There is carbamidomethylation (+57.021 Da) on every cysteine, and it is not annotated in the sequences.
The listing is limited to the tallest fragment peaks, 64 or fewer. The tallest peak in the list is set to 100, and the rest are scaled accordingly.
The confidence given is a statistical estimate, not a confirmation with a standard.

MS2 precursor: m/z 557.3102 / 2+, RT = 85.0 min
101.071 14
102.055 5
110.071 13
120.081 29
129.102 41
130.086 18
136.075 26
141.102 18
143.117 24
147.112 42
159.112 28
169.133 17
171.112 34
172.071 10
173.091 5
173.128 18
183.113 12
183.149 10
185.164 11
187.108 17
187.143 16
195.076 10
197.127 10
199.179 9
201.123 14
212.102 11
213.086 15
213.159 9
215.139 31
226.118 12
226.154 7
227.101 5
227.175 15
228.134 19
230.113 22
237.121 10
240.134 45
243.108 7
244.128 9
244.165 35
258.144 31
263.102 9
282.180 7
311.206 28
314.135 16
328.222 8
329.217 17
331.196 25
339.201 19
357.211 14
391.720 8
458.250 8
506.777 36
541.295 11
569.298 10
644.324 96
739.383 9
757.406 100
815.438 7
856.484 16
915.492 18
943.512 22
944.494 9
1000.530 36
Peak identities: immonium E = 102.055; y1-H2O = 129.102; y1-NH3 = 130.086; a2 = 143.117; y1 = 147.112; internal SV-CO = 159.112; b2 = 171.112; internal LS-CO = 173.128; internal LS-H2O = 183.113; internal VL-CO = 185.164; internal SV = 187.108; internal LS = 201.123; internal VL = 213.159; internal GSV-H2O = 226.118; y2-H2O = 226.154; internal PE = 227.101; b3-H2O = 240.134; internal GSV = 244.128; y2 = 244.165; b3 = 258.144; internal SPE = 314.135; a4 = 329.217; y3 = 331.196; b4-H2O = 339.201; b4 = 357.211; y6 = 644.324; y7 = 757.406; y9 = 943.512; y10 = 1000.530
Proposed sequence: LGSVLSPESPK - 0.99
Modifications: none; Formula: C49H84N12O17; Intensity explained: 60%; Cleavages seen: 8 of 10; Measured neutral mass: 1112.606 Da

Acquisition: The analysed material came from Homo sapiens. Conditions of this sample: material: colorectal tissue, microdissected cells (FFPE); clinical group: normal mucosa. Protease used: trypsin. For these spectra the fragmentation method was HCD.